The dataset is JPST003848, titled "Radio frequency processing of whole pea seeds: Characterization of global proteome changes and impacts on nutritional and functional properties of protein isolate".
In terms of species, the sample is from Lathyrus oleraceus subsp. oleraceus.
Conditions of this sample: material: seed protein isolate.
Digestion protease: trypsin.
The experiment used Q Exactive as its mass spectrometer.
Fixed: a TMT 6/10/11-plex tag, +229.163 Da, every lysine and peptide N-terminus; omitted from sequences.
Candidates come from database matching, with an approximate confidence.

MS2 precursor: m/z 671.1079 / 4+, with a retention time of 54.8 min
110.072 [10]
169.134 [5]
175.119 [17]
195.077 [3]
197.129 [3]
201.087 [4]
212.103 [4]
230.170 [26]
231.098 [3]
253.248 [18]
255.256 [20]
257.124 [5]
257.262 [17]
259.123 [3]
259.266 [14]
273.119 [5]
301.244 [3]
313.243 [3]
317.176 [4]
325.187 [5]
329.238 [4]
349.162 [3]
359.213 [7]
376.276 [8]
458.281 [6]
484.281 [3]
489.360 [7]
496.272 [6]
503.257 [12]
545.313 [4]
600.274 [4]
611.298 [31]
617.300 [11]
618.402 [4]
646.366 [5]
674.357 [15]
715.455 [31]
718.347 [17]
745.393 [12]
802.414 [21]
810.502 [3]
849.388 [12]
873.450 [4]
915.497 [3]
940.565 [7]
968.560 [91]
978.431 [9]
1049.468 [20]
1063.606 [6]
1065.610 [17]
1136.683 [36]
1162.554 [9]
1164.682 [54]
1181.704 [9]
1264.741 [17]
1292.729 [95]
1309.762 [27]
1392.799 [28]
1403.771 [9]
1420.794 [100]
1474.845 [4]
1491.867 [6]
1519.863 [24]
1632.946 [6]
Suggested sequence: EHDKPVQQVIAEMTNGGVDR (99%)
Molecular formula: C108[13C]8H191N31[15N]2O37S
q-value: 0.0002
Order taken from the database: G16-D19
Assignments: 110.072 immonium H; 169.134 internal PV-CO; 175.119 y1; 197.129 internal PV; 201.087 internal AE; 230.170 intact tag; 257.124 internal QQ; 273.119 y2-NH3; 325.187 internal PVQ; 359.213 b1; 496.272 b2; 503.257 y5; 600.274 y6-NH3; 611.298 b3; 617.300 y6; 718.347 y7; 849.388 y8; 940.565 a4; 968.560 b4; 978.431 y9; 1049.468 y10; 1065.610 b5; 1136.683 a6; 1162.554 y11; 1164.682 b6; 1264.741 a7; 1292.729 b7; 1392.799 a8; 1403.771 b8-NH3; 1420.794 b8; 1491.867 a9; 1519.863 b9; 1632.946 b10